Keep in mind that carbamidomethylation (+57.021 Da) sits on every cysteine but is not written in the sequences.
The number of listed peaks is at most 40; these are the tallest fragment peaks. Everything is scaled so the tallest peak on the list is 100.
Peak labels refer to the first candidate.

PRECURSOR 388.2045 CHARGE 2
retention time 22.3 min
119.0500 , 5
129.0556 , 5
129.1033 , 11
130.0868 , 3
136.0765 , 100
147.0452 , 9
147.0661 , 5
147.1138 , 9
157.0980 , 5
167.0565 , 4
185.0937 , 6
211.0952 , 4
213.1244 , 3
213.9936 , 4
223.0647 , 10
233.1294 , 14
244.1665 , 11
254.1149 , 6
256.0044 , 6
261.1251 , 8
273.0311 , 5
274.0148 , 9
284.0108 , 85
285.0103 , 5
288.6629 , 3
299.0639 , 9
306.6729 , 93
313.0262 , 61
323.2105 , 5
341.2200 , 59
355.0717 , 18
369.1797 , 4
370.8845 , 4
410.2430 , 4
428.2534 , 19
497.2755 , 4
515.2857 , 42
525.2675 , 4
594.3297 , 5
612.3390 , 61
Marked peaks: 129.1033 y_1-18 | 130.0868 y_1-17 | 136.0765 immonium Y | 147.1138 y_1 | 157.0980 PS-28 internal | 185.0937 PS internal | 233.1294 a_2 | 244.1665 y_2 | 261.1251 b_2 | 306.6729 y_6(2+) | 323.2105 y_3-18 | 341.2200 y_3 | 369.1797 PSSP internal | 410.2430 y_4-18 | 428.2534 y_4 | 497.2755 y_5-18 | 515.2857 y_5 | 594.3297 y_6-18 | 612.3390 y_6
Suggested sequence: YPSSPPK
Estimated probability: 99%
Elemental formula: C36H54N8O11
Monoisotopic mass: 774.3912 Da
Error: +4.2 ppm
From protein: SUMO-conjugating enzyme UBC9 (UBE2I, P63279)
Organism: Homo sapiens
Precursor neutral mass: 774.394 Da

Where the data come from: The sample material stems from Homo sapiens. Fragment ions were generated by HCD.